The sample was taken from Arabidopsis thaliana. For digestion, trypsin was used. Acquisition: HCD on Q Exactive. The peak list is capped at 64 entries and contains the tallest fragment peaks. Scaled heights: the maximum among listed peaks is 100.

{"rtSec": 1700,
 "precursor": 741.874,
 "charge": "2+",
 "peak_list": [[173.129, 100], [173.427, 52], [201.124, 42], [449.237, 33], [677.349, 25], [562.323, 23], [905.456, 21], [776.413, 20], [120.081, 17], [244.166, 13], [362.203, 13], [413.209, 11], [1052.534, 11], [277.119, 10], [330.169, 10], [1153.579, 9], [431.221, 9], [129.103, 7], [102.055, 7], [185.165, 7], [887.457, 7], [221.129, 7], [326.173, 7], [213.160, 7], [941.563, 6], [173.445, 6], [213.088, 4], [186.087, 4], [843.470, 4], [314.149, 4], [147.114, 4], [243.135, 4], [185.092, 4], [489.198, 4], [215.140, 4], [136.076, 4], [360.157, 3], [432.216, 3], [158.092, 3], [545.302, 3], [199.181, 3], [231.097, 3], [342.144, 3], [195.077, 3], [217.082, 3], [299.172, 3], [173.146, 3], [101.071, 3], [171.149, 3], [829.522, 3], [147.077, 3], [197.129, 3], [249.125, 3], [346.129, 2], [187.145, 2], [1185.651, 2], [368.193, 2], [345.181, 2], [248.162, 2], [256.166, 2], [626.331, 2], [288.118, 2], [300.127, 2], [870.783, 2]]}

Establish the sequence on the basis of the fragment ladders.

Precursor record: m/z 741.874 | charge 2+ | neutral mass 1481.733 Da.

The y-ion series, read from the C-terminus, with a start of 19.018 (water plus a proton):
y1 147.114: +128.096 = K
y2 248.162: +101.048 = T
y3 362.203: +114.041 = N
y4 449.237: +87.034 = S
y5 562.323: +113.086 = L/I
y6 677.349: +115.026 = D
y7 776.413: +99.064 = V
y8 905.456: +129.043 = E
y9 1052.534: +147.078 = F
y10 1153.579: +101.045 = T
Remainder from the last y ion to MH+: 329.16 = a stretch that the mass alone does not identify

The b ladder begins at 1.007 (a proton) and is read from the N-terminus:
b2 201.124: +200.117 = possibly L/I + S, or T + V (order not shown)
b3 330.169: +129.045 = E
b4 431.221: +101.052 = T

Sequence with mass gaps: <200.117>ETFEVDLSNTK. L is written for L/I.

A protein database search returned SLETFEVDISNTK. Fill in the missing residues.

SL weighs 200.116, for the gap of 200.117.
Calculated mass 1481.725 Da; observed 1481.733 Da.

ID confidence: very strong
Identified fragments: y1 = 147.114, y2 = 248.162, y3 = 362.203, y4 = 449.237, y5 = 562.323, y6 = 677.349, y7 = 776.413, y8 = 905.456, y9 = 1052.534, y10 = 1153.579, b2 = 201.124, b3 = 330.169, b4 = 431.221, y1-18 = 129.103, y3-17 = 345.181, y4-17 = 432.216, y5-17 = 545.302, y8-18 = 887.457, b4-18 = 413.209, a2 = 173.129, int ET-18 = 213.088, int LE-28 = 215.140, int TF-28 = 221.129, int ET = 231.097, int LE = 243.135, int TF = 249.125, int FE = 277.119, imm E = 102.055, imm F = 120.081